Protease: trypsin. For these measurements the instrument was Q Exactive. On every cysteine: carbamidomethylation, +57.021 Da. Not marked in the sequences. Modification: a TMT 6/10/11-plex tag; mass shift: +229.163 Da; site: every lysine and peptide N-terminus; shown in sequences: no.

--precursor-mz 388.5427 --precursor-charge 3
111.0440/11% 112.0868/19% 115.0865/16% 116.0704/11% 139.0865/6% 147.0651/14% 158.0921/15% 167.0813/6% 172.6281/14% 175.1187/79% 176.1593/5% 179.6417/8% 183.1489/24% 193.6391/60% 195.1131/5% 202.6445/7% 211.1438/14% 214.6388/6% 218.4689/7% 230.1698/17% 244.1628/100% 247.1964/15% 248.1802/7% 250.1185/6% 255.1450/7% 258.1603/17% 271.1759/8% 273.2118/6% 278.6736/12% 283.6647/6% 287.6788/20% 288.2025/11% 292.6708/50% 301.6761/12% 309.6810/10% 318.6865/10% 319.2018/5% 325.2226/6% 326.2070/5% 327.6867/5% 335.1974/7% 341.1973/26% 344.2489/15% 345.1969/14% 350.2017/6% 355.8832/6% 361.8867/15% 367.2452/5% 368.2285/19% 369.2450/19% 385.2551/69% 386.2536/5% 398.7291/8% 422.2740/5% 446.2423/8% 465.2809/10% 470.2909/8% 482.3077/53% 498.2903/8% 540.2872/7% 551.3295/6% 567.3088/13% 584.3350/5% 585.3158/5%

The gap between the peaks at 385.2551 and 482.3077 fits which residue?
Gap 97.0526: proline (P), residue mass 97.0528.

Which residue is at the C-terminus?
R, arginine.

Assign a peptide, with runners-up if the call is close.
  RES[Phospho]PPIR (very high, 99%)

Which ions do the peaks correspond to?
112.0868 = immonium R-NH3; 158.0921 = y1-NH3; 175.1187 = y1; 183.1489 = internal PI-CO; 193.6391 = b1^2+; 195.1131 = internal PP; 211.1438 = internal PI; 230.1698 = cleaved tag; 258.1603 = b2^2+; 271.1759 = y2-NH3; 288.2025 = y2; 292.6708 = b3-H3PO4^2+; 341.1973 = b4-H3PO4^2+; 355.8832 = prec-H3PO4^3+; 367.2452 = y3-H2O; 368.2285 = y3-NH3; 385.2551 = y3; 465.2809 = y4-NH3; 482.3077 = y4; 498.2903 = b2-NH3; 551.3295 = y5-H3PO4; 584.3350 = b3-H3PO4